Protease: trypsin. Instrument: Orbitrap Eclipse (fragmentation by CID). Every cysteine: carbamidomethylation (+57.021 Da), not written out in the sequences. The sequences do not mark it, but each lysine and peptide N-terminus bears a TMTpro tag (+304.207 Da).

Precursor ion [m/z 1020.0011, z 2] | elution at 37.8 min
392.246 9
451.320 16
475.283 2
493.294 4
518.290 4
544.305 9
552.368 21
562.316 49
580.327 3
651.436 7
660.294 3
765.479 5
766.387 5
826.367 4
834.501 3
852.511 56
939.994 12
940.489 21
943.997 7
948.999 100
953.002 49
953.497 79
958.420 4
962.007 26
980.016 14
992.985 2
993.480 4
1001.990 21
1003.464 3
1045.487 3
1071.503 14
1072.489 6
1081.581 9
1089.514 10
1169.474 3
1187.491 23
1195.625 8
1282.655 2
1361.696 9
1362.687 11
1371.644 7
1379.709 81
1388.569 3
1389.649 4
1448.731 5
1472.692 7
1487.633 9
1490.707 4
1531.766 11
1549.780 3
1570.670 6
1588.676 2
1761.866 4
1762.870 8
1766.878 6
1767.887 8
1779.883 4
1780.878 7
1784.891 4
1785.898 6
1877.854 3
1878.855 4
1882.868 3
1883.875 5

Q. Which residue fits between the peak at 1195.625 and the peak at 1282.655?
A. The gap comes to 87.030. The residue that fits is serine (S), residue mass 87.032.

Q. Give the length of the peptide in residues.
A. The peptide is 13 residues long.

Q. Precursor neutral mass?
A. 2037.988 Da; that is (m/z − 1.00728) times 2.

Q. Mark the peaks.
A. 451.320 -> y(1); 552.368 -> y(2); 651.436 -> y(3); 765.479 -> y(4); 852.511 -> y(5); 1081.581 -> y(7); 1195.625 -> y(8); 1282.655 -> y(9); 1379.709 -> y(10); 392.246 -> b(1); 493.294 -> b(2); 660.294 -> b(3); 958.420 -> b(6); 1187.491 -> b(8); 1388.569 -> b(10); 1487.633 -> b(11); 1588.676 -> b(12); 834.501 -> y(5)-H2O; 1361.696 -> y(10)-H2O; 1362.687 -> y(10)-NH3; 1448.731 -> y(11)-H3PO4; 1549.780 -> y(12)-H3PO4; 475.283 -> b(2)-H2O; 562.316 -> b(3)-H3PO4; 826.367 -> b(5)-H2O; 1089.514 -> b(8)-H3PO4; 1169.474 -> b(8)-H2O; 1389.649 -> b(11)-H3PO4; 1490.707 -> b(12)-H3PO4; 1570.670 -> b(12)-H2O

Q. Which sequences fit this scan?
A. STS[Phospho]PSNNDSNVTK
Match probability: 0.99

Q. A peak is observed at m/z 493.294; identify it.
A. The signal at m/z 493.294 is annotated b(2): the first 2 residues (ST), charge 1+.

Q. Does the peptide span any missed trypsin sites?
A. No, none.